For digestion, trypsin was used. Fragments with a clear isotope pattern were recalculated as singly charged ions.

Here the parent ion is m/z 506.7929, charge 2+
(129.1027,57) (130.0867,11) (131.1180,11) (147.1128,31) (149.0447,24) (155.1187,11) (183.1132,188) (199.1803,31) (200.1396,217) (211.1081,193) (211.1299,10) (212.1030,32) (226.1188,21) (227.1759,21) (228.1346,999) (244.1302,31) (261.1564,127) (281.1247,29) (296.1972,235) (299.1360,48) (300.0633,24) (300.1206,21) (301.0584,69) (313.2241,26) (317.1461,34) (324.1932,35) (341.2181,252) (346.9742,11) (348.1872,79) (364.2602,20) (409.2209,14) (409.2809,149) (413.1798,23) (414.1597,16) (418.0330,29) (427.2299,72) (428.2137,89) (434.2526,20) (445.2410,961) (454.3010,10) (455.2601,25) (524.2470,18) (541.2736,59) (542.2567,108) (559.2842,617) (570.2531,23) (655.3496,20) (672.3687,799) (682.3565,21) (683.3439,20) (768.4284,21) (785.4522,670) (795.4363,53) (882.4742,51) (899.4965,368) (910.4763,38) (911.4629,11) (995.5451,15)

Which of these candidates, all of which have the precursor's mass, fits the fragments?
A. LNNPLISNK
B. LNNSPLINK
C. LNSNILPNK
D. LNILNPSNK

Candidate D: LNILNPSNK. b and y ions matched in the spectrum: 6 for A, 5 for B, 5 for C and 11 for D.

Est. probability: 99%
Matched peaks: y1-H2O+ at 129.1027, y1-NH3+ at 130.0867, y1+ at 147.1128, int IL-CO at 199.1803, a2+ at 200.1396, b2-NH3+ at 211.1081, int NP at 212.1030, int IL at 227.1759, b2+ at 228.1346, y2-NH3+ at 244.1302, y2+ at 261.1564, int NPS-H2O at 281.1247, int NPS at 299.1360, a3+ at 313.2241, b3-NH3+ at 324.1932, b3+ at 341.2181, y3+ at 348.1872, int NPSN at 413.1798, y4-H2O+ at 427.2299, y4-NH3+ at 428.2137, y4+ at 445.2410, b4+ at 454.3010, int NILN at 455.2601, y5-H2O+ at 541.2736, y5-NH3+ at 542.2567, y5+ at 559.2842, y6+ at 672.3687, y7-NH3+ at 768.4284, y7+ at 785.4522, y8-NH3+ at 882.4742, y8+ at 899.4965